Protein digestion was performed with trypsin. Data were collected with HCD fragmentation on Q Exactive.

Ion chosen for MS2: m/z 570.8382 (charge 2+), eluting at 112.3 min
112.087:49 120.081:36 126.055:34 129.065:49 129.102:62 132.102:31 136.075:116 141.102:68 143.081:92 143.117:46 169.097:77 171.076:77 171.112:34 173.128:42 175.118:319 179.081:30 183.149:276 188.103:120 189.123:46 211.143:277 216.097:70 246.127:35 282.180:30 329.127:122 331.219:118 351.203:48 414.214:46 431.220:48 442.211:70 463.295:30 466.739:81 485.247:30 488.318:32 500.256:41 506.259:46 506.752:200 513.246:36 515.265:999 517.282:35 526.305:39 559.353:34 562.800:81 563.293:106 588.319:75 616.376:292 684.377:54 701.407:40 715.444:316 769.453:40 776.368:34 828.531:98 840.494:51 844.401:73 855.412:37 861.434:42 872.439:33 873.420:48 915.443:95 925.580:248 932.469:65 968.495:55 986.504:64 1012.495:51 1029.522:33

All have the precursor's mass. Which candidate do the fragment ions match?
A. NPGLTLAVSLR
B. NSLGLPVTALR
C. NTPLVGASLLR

C: NTPLVGASLLR. How many b and y ions match? 1 for A, 2 for B and 9 for C.

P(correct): 99%
Assigned peaks:
* 112.087 = R-NH3 immonium
* 175.118 = y1
* 188.103 = a2
* 216.097 = b2
* 463.295 = y9++
* 488.318 = y4
* 559.353 = y5
* 616.376 = y6
* 715.444 = y7
* 828.531 = y8
* 925.580 = y9